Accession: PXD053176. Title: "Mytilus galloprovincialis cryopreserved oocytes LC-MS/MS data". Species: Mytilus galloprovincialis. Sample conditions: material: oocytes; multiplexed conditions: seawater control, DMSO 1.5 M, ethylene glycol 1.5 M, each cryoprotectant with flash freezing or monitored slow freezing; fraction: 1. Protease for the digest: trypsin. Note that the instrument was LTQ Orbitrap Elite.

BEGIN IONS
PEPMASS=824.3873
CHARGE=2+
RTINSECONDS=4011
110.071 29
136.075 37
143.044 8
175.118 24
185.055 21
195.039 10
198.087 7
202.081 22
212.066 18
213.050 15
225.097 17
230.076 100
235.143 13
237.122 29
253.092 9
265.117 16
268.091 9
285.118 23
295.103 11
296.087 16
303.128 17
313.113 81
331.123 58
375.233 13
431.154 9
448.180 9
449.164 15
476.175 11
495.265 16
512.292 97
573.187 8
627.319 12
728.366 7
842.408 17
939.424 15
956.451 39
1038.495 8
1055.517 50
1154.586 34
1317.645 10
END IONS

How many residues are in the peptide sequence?
Its length is 14 residues.

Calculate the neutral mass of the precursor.
(m/z − 1.00728) × 2 = 1646.760 Da.

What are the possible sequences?
DNTYVVNNTDHSIR [0.99]

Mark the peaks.
175.118 y1
375.233 y3
512.292 y4
627.319 y5
728.366 y6
842.408 y7
956.451 y8
1055.517 y9
1154.586 y10
1317.645 y11
230.076 b2
331.123 b3
495.265 y4-NH3
939.424 y8-NH3
1038.495 y9-NH3
212.066 b2-H2O
213.050 b2-NH3
313.113 b3-H2O
476.175 b4-H2O
202.081 a2
303.128 a3
225.097 int HS
237.122 int TY-CO
253.092 int DH
265.117 int TY
110.071 immonium H
136.075 immonium Y

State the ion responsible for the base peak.
m/z 230.076 is identified as b2, representing the first 2 residues (DN), charge 1+.

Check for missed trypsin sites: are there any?
Zero.

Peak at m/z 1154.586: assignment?
You are looking at y10 at m/z 1154.586, which corresponds to the last 10 residues (VVNNTDHSIR), charge 1+.

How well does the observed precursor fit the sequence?
The m/z should be 824.3897 in theory, so the error is -2.9 ppm.